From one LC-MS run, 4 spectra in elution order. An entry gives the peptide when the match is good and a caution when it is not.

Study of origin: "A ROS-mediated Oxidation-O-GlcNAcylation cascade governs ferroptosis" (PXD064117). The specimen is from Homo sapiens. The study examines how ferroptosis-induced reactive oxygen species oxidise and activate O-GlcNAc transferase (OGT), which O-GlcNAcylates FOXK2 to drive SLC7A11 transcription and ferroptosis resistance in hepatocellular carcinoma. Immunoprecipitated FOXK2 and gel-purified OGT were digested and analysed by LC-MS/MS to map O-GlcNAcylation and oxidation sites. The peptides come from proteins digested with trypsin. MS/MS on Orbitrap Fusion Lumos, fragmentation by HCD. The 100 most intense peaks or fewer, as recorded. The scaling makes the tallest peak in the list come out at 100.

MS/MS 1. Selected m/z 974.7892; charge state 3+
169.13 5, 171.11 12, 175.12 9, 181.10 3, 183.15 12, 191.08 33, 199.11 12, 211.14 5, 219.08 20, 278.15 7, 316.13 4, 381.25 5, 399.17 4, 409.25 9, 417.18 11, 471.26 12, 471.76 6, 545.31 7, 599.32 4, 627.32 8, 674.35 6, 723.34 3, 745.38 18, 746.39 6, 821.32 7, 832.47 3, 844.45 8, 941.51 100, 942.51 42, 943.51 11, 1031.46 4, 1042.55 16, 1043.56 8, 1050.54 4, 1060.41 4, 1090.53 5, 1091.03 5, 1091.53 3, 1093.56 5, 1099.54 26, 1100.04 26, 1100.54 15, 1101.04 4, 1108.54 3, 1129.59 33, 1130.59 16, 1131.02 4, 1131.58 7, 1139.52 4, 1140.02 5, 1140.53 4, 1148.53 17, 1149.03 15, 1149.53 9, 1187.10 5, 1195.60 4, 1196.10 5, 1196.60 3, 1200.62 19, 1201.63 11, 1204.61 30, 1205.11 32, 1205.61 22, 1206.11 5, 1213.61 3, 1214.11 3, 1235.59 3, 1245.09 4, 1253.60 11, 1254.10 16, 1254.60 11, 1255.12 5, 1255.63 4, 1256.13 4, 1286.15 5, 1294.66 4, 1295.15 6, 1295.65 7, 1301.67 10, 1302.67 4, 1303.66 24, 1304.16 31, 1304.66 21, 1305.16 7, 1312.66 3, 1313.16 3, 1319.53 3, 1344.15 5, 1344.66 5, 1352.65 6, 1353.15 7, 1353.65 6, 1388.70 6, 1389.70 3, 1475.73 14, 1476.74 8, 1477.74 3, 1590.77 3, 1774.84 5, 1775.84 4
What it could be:
- M[Oxidation]APTPIPTRSPS[Phospho]DSSTASTPVAEQIER	0.65
- M[Oxidation]APTPIPTRS[Phospho]PSDSSTASTPVAEQIER	0.25
- M[Oxidation]APTPIPT[Phospho]RSPSDSSTASTPVAEQIER	0.10
These differ only in where the modification sits.
Assigned peaks (best match): internal VA at 171.11 | y1 at 175.12 | internal PT-H2O at 181.10 | internal PI-CO at 183.15 | a2 at 191.08 | internal PT at 199.11 | internal PI at 211.14 | b2 at 219.08 | b3 at 316.13 | b4-H2O at 399.17 | internal PTPI at 409.25 | b4 at 417.18 | y8(2+) at 471.26 | y8(2+)+i at 471.76 | y4 at 545.31 | a6 at 599.32 | b6 at 627.32 | y5 at 674.35 | y6 at 745.38 | y6+i at 746.39 | y7 at 844.45 | y8 at 941.51 | y8+i at 942.51 | y8+2i at 943.51 | b20-NH3(2+) at 1031.46 | y9 at 1042.55 | y9+i at 1043.56 | b10-H2O at 1050.54 | y21-H3PO4(2+) at 1099.54 | y21-H3PO4(2+)+i at 1100.04 | y21-H3PO4(2+)+2i at 1100.54 | y21-H3PO4(2+)+3i at 1101.04 | y10 at 1129.59 | y10+i at 1130.59 | y10+2i at 1131.58 | y21-H2O(2+) at 1139.52 | y21-H2O(2+)+i at 1140.02 | y21-H2O(2+)+2i at 1140.53 | y21(2+) at 1148.53 | y21(2+)+i at 1149.03 | y21(2+)+2i at 1149.53 | y11 at 1200.62 | y11+i at 1201.63 | y23-H3PO4(2+) at 1204.61 | y23-H3PO4(2+)+i at 1205.11 | y23-H3PO4(2+)+2i at 1205.61 | y23-H3PO4(2+)+3i at 1206.11 | y23-NH3(2+) at 1245.09 | y23(2+) at 1253.60 | y23(2+)+i at 1254.10 | y23(2+)+2i at 1254.60 | y12 at 1301.67 | y12+i at 1302.67 | y25-H3PO4(2+) at 1303.66 | y25-H3PO4(2+)+i at 1304.16 | y25-H3PO4(2+)+2i at 1304.66 | y25-H3PO4(2+)+3i at 1305.16 | y25(2+) at 1352.65 | y25(2+)+i at 1353.15 | y25(2+)+2i at 1353.65 | y13 at 1388.70 | y13+i at 1389.70 | y14 at 1475.73 | y14+i at 1476.74 | y14+2i at 1477.74 | y15 at 1590.77

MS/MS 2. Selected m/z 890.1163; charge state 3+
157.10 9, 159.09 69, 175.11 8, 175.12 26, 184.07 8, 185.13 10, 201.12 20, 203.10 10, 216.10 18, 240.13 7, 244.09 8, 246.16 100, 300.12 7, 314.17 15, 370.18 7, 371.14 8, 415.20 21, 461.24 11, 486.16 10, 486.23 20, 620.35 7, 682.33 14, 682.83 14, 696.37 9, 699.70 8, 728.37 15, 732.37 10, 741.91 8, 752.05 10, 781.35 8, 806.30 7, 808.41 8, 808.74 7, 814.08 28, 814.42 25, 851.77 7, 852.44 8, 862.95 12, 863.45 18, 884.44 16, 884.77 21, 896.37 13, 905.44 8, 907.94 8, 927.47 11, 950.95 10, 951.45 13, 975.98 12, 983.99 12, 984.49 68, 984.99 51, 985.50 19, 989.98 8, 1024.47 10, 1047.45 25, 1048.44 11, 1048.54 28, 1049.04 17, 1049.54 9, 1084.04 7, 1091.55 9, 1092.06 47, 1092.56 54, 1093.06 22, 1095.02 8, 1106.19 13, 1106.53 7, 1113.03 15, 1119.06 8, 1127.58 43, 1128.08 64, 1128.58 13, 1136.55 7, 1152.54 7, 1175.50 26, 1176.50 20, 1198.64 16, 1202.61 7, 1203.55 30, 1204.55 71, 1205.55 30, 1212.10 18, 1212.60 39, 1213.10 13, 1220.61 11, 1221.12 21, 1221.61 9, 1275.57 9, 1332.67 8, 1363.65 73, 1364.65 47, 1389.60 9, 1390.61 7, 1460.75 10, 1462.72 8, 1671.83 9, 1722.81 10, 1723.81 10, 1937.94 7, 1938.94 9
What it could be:
- DLWASKNENEEILERPAQLAN[Deamidated]AR	0.99
Modifications: deamidation on N21 | Stretches of unproven order: N9-I12, L13-L19, A20-N21
Assigned peaks: imm W at 159.09 | y1 at 175.12 | a2 at 201.12 | y2 at 246.16 | b3 at 415.20 | b4 at 486.23 | y11(2+) at 620.35 | y20(3+) at 752.05 | y21(3+) at 814.08 | y21(3+)+i at 814.42 | y22(3+) at 851.77 | y15(2+) at 862.95 | y15(2+)+i at 863.45 | p-NH3(3+) at 884.44 | p-NH3(3+)+i at 884.77 | b15-H2O(2+) at 905.44 | y16(2+) at 927.47 | y17-NH3(2+) at 975.98 | y17(2+) at 984.49 | y17(2+)+i at 984.99 | y17(2+)+2i at 985.50 | b17-NH3(2+) at 989.98 | y18(2+) at 1048.54 | y18(2+)+i at 1049.04 | y18(2+)+2i at 1049.54 | y19(2+) at 1092.06 | y19(2+)+i at 1092.56 | y19(2+)+2i at 1093.06 | b19(2+) at 1119.06 | y20(2+) at 1127.58 | y20(2+)+i at 1128.08 | y20(2+)+2i at 1128.58 | b21(2+) at 1212.10 | b21(2+)+i at 1212.60 | b21(2+)+2i at 1213.10 | y21(2+) at 1220.61

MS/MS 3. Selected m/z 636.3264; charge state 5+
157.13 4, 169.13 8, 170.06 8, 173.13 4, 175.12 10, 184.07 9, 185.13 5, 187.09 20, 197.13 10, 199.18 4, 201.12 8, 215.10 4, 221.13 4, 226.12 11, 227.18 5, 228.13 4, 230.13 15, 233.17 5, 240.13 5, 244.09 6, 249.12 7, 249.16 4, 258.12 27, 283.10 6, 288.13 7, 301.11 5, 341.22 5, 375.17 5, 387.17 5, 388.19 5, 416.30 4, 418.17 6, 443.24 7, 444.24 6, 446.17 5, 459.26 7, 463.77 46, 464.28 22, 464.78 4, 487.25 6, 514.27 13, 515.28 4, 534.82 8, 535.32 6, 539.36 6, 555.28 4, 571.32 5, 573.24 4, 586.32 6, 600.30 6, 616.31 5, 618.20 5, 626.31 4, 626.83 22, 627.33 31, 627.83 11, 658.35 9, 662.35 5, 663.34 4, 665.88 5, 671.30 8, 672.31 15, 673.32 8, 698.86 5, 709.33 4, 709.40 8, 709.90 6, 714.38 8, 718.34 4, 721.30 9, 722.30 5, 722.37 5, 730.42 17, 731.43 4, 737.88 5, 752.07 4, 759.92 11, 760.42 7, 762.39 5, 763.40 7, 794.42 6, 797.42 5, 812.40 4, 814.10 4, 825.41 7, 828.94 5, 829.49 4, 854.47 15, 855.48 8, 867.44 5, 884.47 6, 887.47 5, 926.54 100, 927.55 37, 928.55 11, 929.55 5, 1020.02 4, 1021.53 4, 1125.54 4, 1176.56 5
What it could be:
- AWEGNYLASKPDTPQTSGTFVPVANELKR isolated at M+1	0.90
Modifications: none | Stretches of unproven order: A1-W2, G4-Y6, L7-Q15, G18-V21, A24-E26, L27-K28
Assigned peaks: y1 at 175.12 | a2 at 230.13 | b2 at 258.12 | internal EGN-H2O at 283.10 | internal EGN at 301.11 | b3 at 387.17 | y3 at 416.30 | y8(2+) at 463.77 | y8(2+)+i at 464.28 | y8(2+)+2i at 464.78 | b11-H2O(2+) at 600.30 | y12(2+) at 665.88 | y13(2+) at 709.40 | y13(2+)+i at 709.90 | b6 at 721.30 | b6+i at 722.30 | y6 at 730.42 | y6+i at 731.43 | y14(2+) at 759.92 | y14(2+)+i at 760.42 | y7 at 829.49 | y8 at 926.54 | y8+i at 927.55 | y8+2i at 928.55 | y8+3i at 929.55 | y19-H2O(2+) at 1020.02

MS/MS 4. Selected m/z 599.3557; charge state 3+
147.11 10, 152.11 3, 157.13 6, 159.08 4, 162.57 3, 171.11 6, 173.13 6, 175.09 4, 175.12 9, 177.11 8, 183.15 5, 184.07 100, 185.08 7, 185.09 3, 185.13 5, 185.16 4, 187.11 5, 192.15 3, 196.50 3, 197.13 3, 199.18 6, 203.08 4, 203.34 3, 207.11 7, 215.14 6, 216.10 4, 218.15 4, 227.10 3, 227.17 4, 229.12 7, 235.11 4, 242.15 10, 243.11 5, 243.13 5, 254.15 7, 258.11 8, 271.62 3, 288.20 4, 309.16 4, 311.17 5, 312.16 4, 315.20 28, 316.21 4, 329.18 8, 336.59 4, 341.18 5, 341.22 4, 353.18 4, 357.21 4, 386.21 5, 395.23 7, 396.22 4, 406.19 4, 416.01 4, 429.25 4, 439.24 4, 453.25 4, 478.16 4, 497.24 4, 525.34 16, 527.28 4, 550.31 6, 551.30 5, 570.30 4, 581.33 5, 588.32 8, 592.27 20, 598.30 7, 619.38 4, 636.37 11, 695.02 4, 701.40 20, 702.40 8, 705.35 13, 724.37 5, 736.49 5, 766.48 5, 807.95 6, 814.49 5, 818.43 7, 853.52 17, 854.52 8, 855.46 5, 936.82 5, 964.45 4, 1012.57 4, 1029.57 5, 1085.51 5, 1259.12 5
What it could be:
- KMAVASILQSLQPLPAK isolated at M+1	0.99
Modifications: none | Stretches of unproven order: K1-S6, L11-Q12, P13-L14
Assigned peaks: y1 at 147.11 | b4-NH3(2+) at 207.11 | y2 at 218.15 | internal AVA at 242.15 | internal LQS-H2O at 311.17 | y3 at 315.20 | y3+i at 316.21 | internal LQS at 329.18 | y5 at 525.34 | b6-H2O at 570.30 | b6 at 588.32 | y6-NH3 at 636.37 | b7 at 701.40 | b7+i at 702.40 | y7 at 766.48 | b8 at 814.49 | y8 at 853.52 | y8+i at 854.52 | b10 at 1029.57